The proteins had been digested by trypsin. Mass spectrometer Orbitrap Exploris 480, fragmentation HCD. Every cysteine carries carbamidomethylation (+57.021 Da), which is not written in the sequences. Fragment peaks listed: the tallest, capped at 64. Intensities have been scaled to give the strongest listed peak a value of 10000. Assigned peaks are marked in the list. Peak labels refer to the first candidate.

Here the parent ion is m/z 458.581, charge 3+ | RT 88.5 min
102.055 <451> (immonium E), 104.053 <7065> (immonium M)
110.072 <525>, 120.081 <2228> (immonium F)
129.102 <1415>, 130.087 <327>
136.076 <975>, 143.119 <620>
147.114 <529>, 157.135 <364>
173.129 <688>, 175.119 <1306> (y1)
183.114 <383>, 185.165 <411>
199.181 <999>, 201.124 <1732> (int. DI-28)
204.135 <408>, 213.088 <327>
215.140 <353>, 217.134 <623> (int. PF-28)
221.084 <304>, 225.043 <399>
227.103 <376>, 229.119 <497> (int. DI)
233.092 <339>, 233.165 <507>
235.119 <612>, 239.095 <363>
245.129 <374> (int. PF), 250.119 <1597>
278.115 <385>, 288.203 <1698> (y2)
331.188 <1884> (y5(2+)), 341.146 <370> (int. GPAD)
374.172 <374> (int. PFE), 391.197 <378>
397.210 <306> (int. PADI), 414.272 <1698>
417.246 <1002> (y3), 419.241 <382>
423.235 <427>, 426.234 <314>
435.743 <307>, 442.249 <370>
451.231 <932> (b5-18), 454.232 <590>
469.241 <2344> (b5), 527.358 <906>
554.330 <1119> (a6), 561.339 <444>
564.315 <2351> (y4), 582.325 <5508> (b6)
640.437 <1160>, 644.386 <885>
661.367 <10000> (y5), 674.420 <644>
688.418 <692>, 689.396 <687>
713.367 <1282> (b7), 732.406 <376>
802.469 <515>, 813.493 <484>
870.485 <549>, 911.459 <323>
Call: KGPADIMPFEIR
Estimated confidence: high, 99%
Competing matches: none in contention
Mods: none
Formula: C62H100N16O17S
Matched intensity: 63%
Bond coverage: 7 of 11
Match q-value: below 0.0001
Order not fixed by the main ion series: K1-D5
Probably mixed in: NYLLPLGK/2 at m/z 459.28, with 147.114 y1, 204.135 y2, 278.115 b2, 391.197 b3, 414.272 y4, 527.358 y5, 640.437 y6